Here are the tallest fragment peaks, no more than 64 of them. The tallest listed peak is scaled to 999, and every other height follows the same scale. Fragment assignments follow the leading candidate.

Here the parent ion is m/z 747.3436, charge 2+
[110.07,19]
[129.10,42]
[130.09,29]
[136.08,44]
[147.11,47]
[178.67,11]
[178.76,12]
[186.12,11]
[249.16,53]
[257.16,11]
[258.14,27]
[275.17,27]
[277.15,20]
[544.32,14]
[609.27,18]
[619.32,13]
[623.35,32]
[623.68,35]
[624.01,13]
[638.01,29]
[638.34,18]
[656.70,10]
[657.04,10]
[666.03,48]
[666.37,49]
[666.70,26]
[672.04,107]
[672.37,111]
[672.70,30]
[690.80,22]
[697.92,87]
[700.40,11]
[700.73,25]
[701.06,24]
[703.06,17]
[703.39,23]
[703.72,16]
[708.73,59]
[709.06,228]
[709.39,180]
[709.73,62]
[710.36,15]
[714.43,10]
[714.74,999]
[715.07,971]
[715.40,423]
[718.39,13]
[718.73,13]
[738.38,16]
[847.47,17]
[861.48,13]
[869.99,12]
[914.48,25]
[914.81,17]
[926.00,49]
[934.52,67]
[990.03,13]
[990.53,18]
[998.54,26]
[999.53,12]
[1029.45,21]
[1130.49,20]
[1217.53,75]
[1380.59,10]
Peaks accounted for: 147.11 y1 +K, 710.36 y5, 1029.45 y8 +CTD, 1130.49 y9 +T, 1217.53 y10 +S, 609.27 y10^2+, 1380.59 y11 +Y, 690.80 y11^2+, 277.15 b2 +IY, 129.10 y1-18, 130.09 y1-17, 249.16 a2, 136.08 immonium Y
Possible identities:
  IYSTCTDFERMK (prob. 90%)
Formula: C64H100N16O21S2
Precursor mass error: +2.4 ppm
Bond coverage: 6 of 11
Protein: Auxilin (Dnajc6, Q80TZ3)
Residues: 289-300
Protein's organism: Mus musculus
Precursor neutral mass: 1492.673 Da
Residues the ladder does not order: C5-D7, F8-M11

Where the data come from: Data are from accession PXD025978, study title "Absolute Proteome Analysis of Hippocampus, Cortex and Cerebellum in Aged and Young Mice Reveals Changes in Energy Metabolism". Sample: Mus musculus. The sample: strain: C57BL/10J; extract: SDS lysate, MED FASP LysC and trypsin digest. The sample was digested using trypsin. Which instrument and fragmentation? Q Exactive HF and HCD.